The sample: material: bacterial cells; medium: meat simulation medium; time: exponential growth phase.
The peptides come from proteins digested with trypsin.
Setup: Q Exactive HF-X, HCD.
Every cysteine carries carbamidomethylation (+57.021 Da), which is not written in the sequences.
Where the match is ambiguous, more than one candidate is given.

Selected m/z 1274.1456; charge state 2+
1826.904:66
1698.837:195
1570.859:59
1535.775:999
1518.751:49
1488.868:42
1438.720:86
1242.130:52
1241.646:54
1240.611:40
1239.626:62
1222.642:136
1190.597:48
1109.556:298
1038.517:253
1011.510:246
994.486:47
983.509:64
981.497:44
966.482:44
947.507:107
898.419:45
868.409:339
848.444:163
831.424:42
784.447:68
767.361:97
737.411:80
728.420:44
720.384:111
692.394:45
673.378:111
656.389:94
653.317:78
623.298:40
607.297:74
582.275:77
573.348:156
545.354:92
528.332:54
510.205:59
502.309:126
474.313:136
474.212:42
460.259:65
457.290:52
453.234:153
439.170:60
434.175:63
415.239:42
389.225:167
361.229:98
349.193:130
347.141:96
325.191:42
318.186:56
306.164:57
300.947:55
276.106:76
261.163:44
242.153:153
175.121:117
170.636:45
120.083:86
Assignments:
ion	m/z
y14	1535.775
y7	868.409
y10	1109.556
y9	1038.517
b9	1011.510
y15	1698.837
b4	389.225
b8	848.444
b6	573.348
b3	242.153
y3	453.234
y11	1222.642
a5	474.313
b5	502.309
y1	175.121
b7	720.384
b9-64	947.507
a4	361.229
y6	767.361
int. AM[+15.9949]Q	347.141
b7-64	656.389
a6	545.354
y13	1438.720
imm(F)	120.083
y5	653.317
y4	582.275
int. M[+15.9949]Q	276.106
b8-64	784.447
y16	1826.904
a9	983.509
int. M[+15.9949]QY	439.170
int. AM[+15.9949]QY	510.205
y2	306.164
int. GLF	318.186
prec-64^2	1241.646
y14-17	1518.751
b9-17	994.486
a7	692.394
y8	981.497
int. LF	261.163
b8-17	831.424
What it could be:
#1 AGLFLAM[+15.9949]QYPSEIAGITNAEFMR selected as M+1 (0.90)
Modified residues: oxidation on M7; Molecular formula: C114H176N28O34S2; Calculated monoisotopic mass: 2545.2345 Da; Observed mass: 2546.277 Da (M+1 peak); Residues the ladder does not order: A1-L3, S11-E12